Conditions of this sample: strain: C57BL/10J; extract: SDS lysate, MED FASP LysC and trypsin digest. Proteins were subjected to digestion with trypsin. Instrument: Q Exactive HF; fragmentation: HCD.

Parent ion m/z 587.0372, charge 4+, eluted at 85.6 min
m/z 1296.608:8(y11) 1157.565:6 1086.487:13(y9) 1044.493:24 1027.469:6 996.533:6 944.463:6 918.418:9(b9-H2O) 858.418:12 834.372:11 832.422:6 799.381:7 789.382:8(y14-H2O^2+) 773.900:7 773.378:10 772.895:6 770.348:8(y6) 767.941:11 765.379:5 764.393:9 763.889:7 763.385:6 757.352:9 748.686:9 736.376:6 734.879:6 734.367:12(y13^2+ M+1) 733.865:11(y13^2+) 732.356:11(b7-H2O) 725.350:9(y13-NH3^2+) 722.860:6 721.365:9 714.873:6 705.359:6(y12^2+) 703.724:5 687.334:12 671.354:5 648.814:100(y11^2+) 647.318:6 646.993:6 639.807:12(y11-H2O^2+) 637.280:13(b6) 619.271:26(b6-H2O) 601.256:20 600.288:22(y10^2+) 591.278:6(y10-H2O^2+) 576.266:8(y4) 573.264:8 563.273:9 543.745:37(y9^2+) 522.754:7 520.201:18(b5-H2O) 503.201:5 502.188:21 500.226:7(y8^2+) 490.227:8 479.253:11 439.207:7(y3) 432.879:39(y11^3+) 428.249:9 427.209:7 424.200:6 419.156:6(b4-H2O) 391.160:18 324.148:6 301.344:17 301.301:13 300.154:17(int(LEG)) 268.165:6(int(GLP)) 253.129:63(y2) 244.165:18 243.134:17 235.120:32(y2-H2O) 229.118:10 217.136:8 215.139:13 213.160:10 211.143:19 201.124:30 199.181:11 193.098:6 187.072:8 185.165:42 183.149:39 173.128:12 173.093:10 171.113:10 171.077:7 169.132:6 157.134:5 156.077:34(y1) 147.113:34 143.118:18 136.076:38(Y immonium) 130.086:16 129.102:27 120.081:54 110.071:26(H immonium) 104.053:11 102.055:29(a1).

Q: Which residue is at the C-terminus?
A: Histidine, i.e. H.

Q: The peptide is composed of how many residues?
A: Residue count: 21.

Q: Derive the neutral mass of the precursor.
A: 2344.120 Da, i.e. (m/z − 1.00728) × 4.

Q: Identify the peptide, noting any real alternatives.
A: ESGYTVLEGLPLSTQGHHWPH (99%)

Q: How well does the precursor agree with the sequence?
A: Taking 587.0382 as the calculated m/z, the error equals -1.7 ppm.

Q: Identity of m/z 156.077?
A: The ion at m/z 156.077 is y1, corresponding to the last residue (H), charge 1+.

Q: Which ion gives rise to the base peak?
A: The ion observed at m/z 648.814 is y11^2+. It represents the last 11 residues (PLSTQGHHWPH), charge 2+.